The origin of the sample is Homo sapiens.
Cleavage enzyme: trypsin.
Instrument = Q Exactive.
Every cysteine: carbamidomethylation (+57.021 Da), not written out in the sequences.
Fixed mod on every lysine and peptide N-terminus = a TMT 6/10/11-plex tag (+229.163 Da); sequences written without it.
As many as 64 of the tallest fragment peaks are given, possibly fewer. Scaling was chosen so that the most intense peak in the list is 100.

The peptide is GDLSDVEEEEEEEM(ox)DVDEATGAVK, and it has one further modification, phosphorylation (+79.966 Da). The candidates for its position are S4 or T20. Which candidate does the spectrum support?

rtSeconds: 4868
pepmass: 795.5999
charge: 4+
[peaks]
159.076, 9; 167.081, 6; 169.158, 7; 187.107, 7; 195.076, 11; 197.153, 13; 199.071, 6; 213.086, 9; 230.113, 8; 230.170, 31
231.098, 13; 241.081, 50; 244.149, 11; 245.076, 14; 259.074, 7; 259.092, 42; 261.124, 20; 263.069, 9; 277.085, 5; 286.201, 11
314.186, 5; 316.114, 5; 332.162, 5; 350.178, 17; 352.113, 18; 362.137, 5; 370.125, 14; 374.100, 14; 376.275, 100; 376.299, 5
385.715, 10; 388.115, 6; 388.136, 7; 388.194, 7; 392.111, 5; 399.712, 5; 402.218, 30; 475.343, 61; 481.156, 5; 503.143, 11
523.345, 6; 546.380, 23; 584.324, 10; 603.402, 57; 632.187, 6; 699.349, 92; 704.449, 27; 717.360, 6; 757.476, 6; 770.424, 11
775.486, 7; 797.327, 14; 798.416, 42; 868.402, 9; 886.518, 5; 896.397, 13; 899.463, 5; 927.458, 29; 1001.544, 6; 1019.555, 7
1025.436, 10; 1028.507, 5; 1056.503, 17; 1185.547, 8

Judged by y5 at 704.449, b5 at 797.327 and b6 at 896.397, the fit is to S4 and not to T20. The modification is on S4: GDLS(ph)DVEEEEEEEM(ox)DVDEATGAVK.

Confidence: near certain, 99%
Annotated peaks:
| m/z | ion |
|---|---|
| 376.275 | y1 +K |
| 475.343 | y2 +V |
| 546.380 | y3 +A |
| 603.402 | y4 +G |
| 704.449 | y5 +T |
| 775.486 | y6 +A |
| 1019.555 | y8 +DE |
| 402.218 | b2 +GD |
| 797.327 | b5 +LS(ph)D |
| 896.397 | b6 +V |
| 1025.436 | b7 +E |
| 757.476 | y6-H2O |
| 886.518 | y7-H2O |
| 1001.544 | y8-H2O |
| 584.324 | b4-H3PO4 |
| 699.349 | b5-H3PO4 |
| 798.416 | b6-H3PO4 |
| 927.458 | b7-H3PO4 |
| 1056.503 | b8-H3PO4 |
| 1185.547 | b9-H3PO4 |
| 868.402 | a6 |
| 159.076 | TG internal |
| 230.113 | ATG internal |
| 231.098 | EE-CO internal |
| 241.081 | EE-H2O internal |
| 245.076 | DE internal |
| 259.074 | EM(ox)-H2O internal |
| 259.092 | EE internal |
| 263.069 | M(ox)D internal |
| 277.085 | EM(ox) internal |
| 316.114 | DEA internal |
| 362.137 | M(ox)DV internal |
| 370.125 | EEE-H2O internal |
| 374.100 | EM(ox)D-H2O internal |
| 388.136 | EEE internal |
| 392.111 | EM(ox)D internal |
| 230.170 | tag ion |